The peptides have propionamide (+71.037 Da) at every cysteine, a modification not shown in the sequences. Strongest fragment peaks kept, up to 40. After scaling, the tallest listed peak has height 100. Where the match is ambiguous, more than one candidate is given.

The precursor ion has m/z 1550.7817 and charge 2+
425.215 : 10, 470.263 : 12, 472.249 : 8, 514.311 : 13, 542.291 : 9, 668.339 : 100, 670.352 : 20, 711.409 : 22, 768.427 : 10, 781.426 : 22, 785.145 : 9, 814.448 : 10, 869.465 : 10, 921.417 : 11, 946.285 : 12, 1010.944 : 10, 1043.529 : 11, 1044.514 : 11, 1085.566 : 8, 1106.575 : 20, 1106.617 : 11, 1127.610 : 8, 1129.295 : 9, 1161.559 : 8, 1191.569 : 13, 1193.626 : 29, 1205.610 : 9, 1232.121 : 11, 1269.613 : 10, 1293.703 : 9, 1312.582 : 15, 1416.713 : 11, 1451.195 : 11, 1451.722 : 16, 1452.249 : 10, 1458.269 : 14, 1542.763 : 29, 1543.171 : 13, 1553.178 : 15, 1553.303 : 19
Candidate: VVAELQAGTCFINNYNVSPVELPFGGYK
Posterior probability: 90%
PTMs: only the fixed ones; Explained intensity: 40%; Cleavages seen: 9 of 27; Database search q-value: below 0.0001; Species: Homo sapiens; Measured neutral mass: 3099.549 Da; Stretches of unproven order: A3-A7, F11-V17, P19-E21, P23-K28
Fragment ions: 668.34 -> y6 | 1193.63 -> y11 | 781.43 -> y7 | 711.41 -> b7 | 1106.58 -> y10 | 1451.72 -> y26++ | 1043.53 -> b10 | 768.43 -> b8 | 869.47 -> b9

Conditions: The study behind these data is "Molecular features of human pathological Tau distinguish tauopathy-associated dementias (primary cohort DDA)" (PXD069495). The material is from Homo sapiens. Sample details: material: cerebral cortex; clinical group: Alzheimer disease; extract: sarkosyl-insoluble fraction. The sample was digested using trypsin. Run on timsTOF Pro.